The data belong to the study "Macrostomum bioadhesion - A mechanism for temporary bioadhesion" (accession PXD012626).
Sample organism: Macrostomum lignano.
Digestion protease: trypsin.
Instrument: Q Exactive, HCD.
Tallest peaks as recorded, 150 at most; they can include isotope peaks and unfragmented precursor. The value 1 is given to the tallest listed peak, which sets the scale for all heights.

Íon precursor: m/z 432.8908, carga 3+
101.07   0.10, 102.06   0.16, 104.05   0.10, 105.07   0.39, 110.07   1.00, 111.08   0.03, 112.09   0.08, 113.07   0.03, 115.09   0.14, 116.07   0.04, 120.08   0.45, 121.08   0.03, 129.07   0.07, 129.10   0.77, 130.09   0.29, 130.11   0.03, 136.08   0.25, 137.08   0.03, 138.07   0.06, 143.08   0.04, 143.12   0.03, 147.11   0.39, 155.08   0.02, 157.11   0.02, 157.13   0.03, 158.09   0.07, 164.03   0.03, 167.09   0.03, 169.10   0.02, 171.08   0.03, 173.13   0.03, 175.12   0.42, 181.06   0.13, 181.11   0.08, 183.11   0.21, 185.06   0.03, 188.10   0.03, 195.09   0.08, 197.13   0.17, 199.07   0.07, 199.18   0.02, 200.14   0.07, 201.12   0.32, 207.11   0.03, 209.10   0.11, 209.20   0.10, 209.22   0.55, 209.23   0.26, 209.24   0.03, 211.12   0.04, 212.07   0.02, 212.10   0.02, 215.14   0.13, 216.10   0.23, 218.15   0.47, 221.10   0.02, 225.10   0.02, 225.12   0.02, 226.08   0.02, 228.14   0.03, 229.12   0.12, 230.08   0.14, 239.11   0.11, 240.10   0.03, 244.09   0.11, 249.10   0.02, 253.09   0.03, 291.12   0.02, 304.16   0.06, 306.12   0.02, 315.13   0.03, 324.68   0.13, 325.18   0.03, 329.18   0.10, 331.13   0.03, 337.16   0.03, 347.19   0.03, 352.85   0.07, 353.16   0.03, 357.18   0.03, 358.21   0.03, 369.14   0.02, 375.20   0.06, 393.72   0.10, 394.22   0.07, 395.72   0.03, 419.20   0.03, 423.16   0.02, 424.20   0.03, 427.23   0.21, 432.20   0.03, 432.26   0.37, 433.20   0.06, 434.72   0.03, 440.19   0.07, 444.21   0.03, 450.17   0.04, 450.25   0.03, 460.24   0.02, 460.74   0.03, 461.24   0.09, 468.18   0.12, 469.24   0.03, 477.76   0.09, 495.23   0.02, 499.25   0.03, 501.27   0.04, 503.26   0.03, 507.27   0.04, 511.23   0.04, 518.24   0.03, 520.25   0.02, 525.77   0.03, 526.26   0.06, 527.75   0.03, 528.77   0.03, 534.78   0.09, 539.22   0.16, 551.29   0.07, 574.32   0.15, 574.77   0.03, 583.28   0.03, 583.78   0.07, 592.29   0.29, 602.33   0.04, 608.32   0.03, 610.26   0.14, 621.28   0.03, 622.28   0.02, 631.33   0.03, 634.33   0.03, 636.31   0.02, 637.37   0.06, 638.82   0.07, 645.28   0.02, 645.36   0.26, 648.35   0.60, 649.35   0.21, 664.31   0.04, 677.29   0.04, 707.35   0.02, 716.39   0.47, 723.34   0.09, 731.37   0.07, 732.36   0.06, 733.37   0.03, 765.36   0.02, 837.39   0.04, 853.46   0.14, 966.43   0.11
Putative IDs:
1) LDNTHAALNEAK | 0.99
Modified residues: none; Formula: C54H89N17O20; Mass error: +2.8 ppm; Explained intensity: 40%; Cleavages seen: 11 of 11; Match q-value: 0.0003; Neutral mass: 1295.651 Da; Residues whose order the peaks leave open: none
What each peak is:
102.06,imm E
110.07,imm H
111.08,imm H 13C
129.10,y1-H2O
130.09,y1-NH3
130.11,y1-H2O 13C
147.11,y1
200.14,y2-H2O
201.12,a2
218.15,y2
229.12,b2
315.13,internal NEA
329.18,y3-H2O
331.13,internal DNT
347.19,y3
353.16,internal NTH
357.18,internal LNE
424.20,internal NTHA
427.23,y8++
444.21,b4
461.24,y4
468.18,internal DNTH
469.24,y9-NH3++
477.76,y9++
525.77,y10-H2O++
526.26,y10-NH3++
534.78,y10++
574.32,y5
583.28,y11-H2O++
583.78,y11-NH3++
592.29,y11++
645.36,y6
716.39,y7
723.34,b7
853.46,y8